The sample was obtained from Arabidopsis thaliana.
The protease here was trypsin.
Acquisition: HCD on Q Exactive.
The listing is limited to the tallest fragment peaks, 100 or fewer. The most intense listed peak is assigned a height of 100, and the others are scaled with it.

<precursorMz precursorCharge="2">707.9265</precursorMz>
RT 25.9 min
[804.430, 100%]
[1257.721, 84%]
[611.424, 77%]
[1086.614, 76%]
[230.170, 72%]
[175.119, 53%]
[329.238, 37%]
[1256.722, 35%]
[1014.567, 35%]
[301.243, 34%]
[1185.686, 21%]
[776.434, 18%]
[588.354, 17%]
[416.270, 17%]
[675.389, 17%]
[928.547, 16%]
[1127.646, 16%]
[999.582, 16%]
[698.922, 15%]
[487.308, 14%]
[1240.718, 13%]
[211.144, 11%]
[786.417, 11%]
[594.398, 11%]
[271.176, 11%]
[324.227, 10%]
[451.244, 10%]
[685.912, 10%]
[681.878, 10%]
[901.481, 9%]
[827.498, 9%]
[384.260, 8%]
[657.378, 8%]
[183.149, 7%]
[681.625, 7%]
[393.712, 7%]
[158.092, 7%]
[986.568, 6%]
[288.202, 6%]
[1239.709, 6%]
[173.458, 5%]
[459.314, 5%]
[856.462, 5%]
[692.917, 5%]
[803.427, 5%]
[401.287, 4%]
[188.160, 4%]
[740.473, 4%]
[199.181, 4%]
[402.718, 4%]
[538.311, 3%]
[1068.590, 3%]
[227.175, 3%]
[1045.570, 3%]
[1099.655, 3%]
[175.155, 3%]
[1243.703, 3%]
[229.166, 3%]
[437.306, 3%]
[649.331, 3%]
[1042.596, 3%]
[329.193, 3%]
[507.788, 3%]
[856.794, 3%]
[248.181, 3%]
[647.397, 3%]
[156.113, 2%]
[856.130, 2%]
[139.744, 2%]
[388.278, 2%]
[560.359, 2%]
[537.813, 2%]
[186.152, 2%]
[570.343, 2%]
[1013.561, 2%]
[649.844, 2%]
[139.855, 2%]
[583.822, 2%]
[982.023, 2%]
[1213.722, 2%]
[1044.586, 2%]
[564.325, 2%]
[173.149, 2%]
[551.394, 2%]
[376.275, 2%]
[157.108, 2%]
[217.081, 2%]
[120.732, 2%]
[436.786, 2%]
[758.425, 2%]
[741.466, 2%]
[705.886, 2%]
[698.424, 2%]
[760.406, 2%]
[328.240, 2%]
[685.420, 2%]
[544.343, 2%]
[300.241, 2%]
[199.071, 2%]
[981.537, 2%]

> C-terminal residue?
Arginine (R)

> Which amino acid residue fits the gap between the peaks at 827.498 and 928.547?
The separation is 101.049, consistent with threonine (T) at residue mass 101.048.

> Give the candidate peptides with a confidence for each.
(tmt)-VSATSEPLLLR
P(correct): 99%

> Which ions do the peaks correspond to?
* 157.108 = y1-H2O
* 158.092 = y1-NH3
* 175.119 = y1
* 183.149 = PL-CO internal
* 199.071 = SE-H2O internal
* 199.181 = LL-CO internal
* 211.144 = PL internal
* 217.081 = SE internal
* 227.175 = LL internal
* 230.170 = tag ion
* 271.176 = y2-NH3
* 288.202 = y2
* 301.243 = a1
* 324.227 = PLL internal
* 329.238 = b1
* 384.260 = y3-NH3
* 388.278 = a2
* 401.287 = y3
* 416.270 = b2
* 459.314 = a3
* 487.308 = b3
* 560.359 = a4
* 570.343 = b4-H2O
* 588.354 = b4
* 594.398 = y5-NH3
* 611.424 = y5
* 647.397 = a5
* 657.378 = b5-H2O
* 675.389 = b5
* 698.922 = parent-H2O++
* 740.473 = y6
* 776.434 = a6
* 786.417 = b6-H2O
* 804.430 = b6
* 827.498 = y7
* 901.481 = b7
* 928.547 = y8
* 986.568 = a8
* 999.582 = y9
* 1014.567 = b8
* 1086.614 = y10
* 1099.655 = a9
* 1127.646 = b9

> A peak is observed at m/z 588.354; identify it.
Ion: b4. m/z: 588.354. Corresponds to the first 4 residues (VSAT), charge 1+.

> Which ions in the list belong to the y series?
y1, y2, y3, y5, y6, y7, y8, y9 and y10.

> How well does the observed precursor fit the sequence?
The calculated m/z comes out at 707.9270, for an error of -0.7 ppm.

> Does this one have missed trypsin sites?
Count: 0.